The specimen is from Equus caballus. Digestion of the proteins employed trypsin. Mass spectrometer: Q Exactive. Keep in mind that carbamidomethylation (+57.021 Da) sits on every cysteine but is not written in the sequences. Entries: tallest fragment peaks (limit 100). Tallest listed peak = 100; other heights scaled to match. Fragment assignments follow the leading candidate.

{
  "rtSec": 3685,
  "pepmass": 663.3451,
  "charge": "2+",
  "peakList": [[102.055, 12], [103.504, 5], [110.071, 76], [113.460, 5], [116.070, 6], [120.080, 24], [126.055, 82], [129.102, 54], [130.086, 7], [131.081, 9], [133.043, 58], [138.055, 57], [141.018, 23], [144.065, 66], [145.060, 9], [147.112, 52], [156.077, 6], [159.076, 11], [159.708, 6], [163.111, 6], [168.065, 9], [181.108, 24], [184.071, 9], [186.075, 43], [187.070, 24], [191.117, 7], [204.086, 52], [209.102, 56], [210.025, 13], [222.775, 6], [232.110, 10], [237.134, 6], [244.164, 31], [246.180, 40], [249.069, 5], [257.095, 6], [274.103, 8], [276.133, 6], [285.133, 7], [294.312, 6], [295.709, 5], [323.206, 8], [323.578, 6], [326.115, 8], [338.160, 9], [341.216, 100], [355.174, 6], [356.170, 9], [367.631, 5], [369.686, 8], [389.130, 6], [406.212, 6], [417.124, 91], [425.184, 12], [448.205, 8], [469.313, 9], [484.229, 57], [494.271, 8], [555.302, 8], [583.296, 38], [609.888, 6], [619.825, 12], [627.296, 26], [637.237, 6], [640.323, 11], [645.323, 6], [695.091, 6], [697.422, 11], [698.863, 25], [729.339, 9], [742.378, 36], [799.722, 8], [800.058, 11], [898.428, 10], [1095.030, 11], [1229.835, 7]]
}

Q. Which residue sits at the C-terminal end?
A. K = lysine.

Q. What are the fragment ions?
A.
147.112 y1
244.164 y2
341.216 y3
469.313 y4
697.422 y6
619.825 y11++
145.060 b2
274.103 b3
129.102 y1-H2O
130.086 y1-NH3
323.206 y3-H2O
484.229 b9-H2O++
356.170 int(AFH)
494.271 int(HVEK)
102.055 imm(E)
110.071 imm(H)
120.080 imm(F)

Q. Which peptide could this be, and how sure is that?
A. SGEAFHVEKPPK
Probability correct: 99%

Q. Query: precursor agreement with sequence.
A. From the calculated m/z, 663.3461, an error of -1.4 ppm follows.

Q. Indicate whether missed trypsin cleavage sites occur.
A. The peptide contains none.

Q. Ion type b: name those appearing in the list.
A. b2 and b3.